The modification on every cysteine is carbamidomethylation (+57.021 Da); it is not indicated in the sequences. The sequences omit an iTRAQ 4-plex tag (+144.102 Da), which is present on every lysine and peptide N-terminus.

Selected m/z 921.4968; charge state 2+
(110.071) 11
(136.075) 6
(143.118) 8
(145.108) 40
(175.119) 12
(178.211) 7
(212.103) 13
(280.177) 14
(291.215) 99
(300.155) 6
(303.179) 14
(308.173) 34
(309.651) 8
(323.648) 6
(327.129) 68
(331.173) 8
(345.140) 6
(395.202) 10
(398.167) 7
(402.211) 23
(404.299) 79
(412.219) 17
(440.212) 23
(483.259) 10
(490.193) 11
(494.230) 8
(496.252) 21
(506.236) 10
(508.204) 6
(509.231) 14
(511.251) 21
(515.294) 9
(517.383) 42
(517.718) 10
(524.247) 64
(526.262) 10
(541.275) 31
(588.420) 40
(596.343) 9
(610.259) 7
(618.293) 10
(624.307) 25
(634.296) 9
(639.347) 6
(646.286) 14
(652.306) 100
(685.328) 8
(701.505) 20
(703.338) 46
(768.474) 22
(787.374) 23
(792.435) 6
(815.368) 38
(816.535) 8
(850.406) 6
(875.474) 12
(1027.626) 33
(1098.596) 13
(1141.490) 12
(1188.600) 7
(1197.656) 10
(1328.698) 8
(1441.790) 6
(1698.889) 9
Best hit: YSEQYPNDIALLK
Match probability: 99%
Alternatives: none close
Chemical formula: C79[13C]6H132N18[15N]2O25
Precursor mass error: -1.3 ppm
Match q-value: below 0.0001
Species: Mus musculus
What each peak is: 291.22 = y1; 404.30 = y2; 517.38 = y3; 588.42 = y4; 701.51 = y5; 816.54 = y6; 1027.63 = y8; 308.17 = b1; 395.20 = b2; 524.25 = b3; 652.31 = b4; 815.37 = b5; 1141.49 = b8; 506.24 = b3-H2O; 634.30 = b4-H2O; 280.18 = a1; 496.25 = a3; 624.31 = a4; 787.37 = a5; 212.10 = internal-PN; 300.16 = internal-DIA; 327.13 = internal-PND; 345.14 = internal-SEQ; 440.21 = internal-PNDI; 490.19 = internal-YPND; 508.20 = internal-SEQY; 511.25 = internal-PNDIA; 136.08 = immonium Y; 145.11 = whole tag

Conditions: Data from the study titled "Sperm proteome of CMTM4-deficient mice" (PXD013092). organism=Mus musculus. Recorded for this sample: material: sperm; itraq mix: Cmtm4 knockout and wild type. Enzyme: trypsin. Data were collected on Q Exactive.